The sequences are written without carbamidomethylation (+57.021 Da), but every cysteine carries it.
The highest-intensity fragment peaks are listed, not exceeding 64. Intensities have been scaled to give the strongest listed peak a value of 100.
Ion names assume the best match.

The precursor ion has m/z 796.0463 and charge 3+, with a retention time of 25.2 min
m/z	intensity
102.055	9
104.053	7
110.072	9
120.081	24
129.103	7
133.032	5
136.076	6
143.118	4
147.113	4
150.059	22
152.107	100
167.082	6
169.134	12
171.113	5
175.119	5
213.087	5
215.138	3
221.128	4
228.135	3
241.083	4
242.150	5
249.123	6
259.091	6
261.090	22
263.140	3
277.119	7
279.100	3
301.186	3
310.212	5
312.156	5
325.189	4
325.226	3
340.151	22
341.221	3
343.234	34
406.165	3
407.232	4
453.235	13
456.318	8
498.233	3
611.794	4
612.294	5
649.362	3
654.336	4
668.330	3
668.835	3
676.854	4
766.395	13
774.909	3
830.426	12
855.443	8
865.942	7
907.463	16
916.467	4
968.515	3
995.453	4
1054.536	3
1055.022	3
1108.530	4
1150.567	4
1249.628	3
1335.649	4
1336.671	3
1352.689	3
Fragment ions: 150.059 -> y1; 279.100 -> y2; 263.140 -> b2; 995.453 -> b8; 498.233 -> b8++; 1108.530 -> b9; 611.794 -> b11++; 1335.649 -> b12; 668.330 -> b12++; 766.395 -> b13++; 830.426 -> b14++; 865.942 -> b15++; 916.467 -> b16++; 1054.536 -> b18++; 261.090 -> y2-H2O; 907.463 -> b16-H2O++; 228.135 -> int(IGG); 341.221 -> int(IGGI); 102.055 -> immonium E; 104.053 -> immonium M; 110.072 -> immonium H; 120.081 -> immonium F; 136.076 -> immonium Y; 612.294 -> b11++ 13C; 668.835 -> b12++ 13C
Match: VYYHHTGHIGGIK(+68.03)QATFEEM [90%]
Mods: crotonylation on K13; Chemical formula: C109H156N28O31S; Calculated mass: 2385.1212 Da; Precursor error: -1.7 ppm; Matched intensity: 37%; Backbone bonds with an ion: 11 of 19; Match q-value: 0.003; Source protein: Large ribosomal subunit protein uL13 (rplM, P0AA12); Location: 73-92; Precursor neutral mass: 2385.117 Da

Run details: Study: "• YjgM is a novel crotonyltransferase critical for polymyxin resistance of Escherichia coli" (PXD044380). Sample origin: Escherichia coli. The digest was prepared with trypsin. The fragmentation method was HCD, and the measurements were made on Q Exactive.